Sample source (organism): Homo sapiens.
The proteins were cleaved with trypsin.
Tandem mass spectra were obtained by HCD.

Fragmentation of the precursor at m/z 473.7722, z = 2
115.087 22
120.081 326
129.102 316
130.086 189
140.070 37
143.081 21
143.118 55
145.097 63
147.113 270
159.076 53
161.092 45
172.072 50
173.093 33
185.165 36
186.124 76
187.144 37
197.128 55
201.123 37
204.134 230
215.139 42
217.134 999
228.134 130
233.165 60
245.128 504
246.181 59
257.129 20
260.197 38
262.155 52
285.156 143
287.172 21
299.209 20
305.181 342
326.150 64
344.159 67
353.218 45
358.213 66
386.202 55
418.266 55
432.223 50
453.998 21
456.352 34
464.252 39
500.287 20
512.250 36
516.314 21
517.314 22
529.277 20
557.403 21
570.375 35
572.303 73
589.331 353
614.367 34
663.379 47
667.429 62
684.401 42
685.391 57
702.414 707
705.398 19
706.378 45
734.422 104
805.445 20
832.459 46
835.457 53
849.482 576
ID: PFLNGLTGK - 99%
Molecular formula: C44H71N11O12
Precursor error: +1.6 ppm
Bond coverage: 7 of 8
Taxon: Homo sapiens
Annotated peaks:
imm. F 120.081
y(1)-18 129.102
y(1)-17 130.086
y(1) 147.113
int. TG 159.076
int. NG 172.072
y(2)-18 186.124
int. LT-28 187.144
int. LT-18 197.128
y(4)-17^2+ 201.123
y(2) 204.134
int. LT 215.139
a(2) 217.134
int. LN 228.134
b(2) 245.128
int. LNG 285.156
y(3)-18 287.172
y(3) 305.181
b(3) 358.213
int. NGLT 386.202
y(4) 418.266
int. FLNG 432.223
b(5)-17 512.250
b(5) 529.277
y(6)-17 572.303
y(6) 589.331
y(7)-18 684.401
y(7)-17 685.391
y(7) 702.414
y(8)-17 832.459
y(8) 849.482